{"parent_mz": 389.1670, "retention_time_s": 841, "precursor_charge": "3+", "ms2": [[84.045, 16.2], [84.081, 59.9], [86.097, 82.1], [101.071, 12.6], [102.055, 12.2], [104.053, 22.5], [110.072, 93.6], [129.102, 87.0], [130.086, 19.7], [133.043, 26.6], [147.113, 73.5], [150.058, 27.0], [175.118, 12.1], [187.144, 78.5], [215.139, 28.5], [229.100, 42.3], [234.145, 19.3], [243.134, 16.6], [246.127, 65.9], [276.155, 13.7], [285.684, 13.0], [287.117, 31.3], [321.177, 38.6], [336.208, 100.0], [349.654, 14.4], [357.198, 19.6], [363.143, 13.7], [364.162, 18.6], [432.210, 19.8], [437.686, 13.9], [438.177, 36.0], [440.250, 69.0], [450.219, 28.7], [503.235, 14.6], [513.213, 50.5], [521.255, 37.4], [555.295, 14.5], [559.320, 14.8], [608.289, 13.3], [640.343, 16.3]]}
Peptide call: C(cam)LQNHPEHM [secure]
Formula: C47H72N16O15S2
Mass error: -1.1 ppm
Matched intensity: 38%
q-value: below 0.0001
Protein match: Glycerol-3-phosphate dehydrogenase [NAD(+)], cytoplasmic (Gpd1, P13707)
Protein positions: 341-349
Observed mass: 1164.479 Da
Order taken from the database: L2-H5, P6-E7
Ion assignments: 84.045 immonium E-H2O, 86.097 immonium L/I, 101.071 immonium Q, 102.055 immonium E, 104.053 immonium M, 110.072 immonium H, 133.043 a1, 150.058 y1, 246.127 a2, 287.117 y2, 364.162 int(HPE), 437.686 y7-H2O 2+, 438.177 y7-NH3 2+, 503.235 y8 2+, 513.213 y4
Likely also present: VKIDTSAESSK [z=3] - 147.113 y1, 234.145 y2, 321.177 y3, 450.219 y4, 521.255 y5, 608.289 y6

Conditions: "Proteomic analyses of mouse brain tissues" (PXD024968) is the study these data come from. Sample source (organism): Mus musculus. Proteins were proteolysed with trypsin. Fragmentation by HCD; spectra measured on Q Exactive HF.